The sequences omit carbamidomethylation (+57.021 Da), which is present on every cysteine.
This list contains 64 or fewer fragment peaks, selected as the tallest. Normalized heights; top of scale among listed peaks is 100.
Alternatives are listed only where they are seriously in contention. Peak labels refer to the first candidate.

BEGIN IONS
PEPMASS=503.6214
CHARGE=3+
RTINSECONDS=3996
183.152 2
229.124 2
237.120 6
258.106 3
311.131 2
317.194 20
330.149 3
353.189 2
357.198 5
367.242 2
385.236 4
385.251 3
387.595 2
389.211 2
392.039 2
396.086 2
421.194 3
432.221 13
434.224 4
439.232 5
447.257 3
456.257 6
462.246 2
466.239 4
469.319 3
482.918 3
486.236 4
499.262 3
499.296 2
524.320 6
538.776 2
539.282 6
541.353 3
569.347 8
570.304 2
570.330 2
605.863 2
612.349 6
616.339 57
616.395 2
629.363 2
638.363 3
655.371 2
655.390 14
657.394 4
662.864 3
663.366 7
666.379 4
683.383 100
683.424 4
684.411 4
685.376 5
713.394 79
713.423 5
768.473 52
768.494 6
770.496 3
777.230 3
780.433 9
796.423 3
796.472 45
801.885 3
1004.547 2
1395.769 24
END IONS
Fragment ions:
  317.194 y3
  432.221 y4
  616.339 y6
  713.394 y7
  357.198 y7(2+)
  662.864 y12(2+)
  1395.769 y13
  456.257 b4
  569.347 b5
  683.383 b6
  796.472 b7
  447.257 b8(2+)
  486.236 y5-NH3
  462.246 y9-NH3(2+)
  439.232 b4-NH3
  655.390 a6
  768.473 a7
  499.262 internal DRLN
  539.282 internal PLADAA
Best hit: LADRLNIPLADAAR (prob. 0.99)
Modifications: none
Error: -3.1 ppm
Share of listed intensity explained: 75%
Bond coverage: 9 of 13
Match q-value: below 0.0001
Protein match: Phospholipid-transporting ATPase dnf2 (dnf2, Q09891)
Location: 27-40
Organism: Schizosaccharomyces pombe
Observed mass: 1507.842 Da

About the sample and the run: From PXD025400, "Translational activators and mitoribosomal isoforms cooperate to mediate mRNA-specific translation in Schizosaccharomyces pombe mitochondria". Derived from Schizosaccharomyces pombe 927. Sample conditions: material: mitochondria; extract: anti-cMyc immunoprecipitate. The peptides result from digestion with trypsin. Recorded on timsTOF Pro.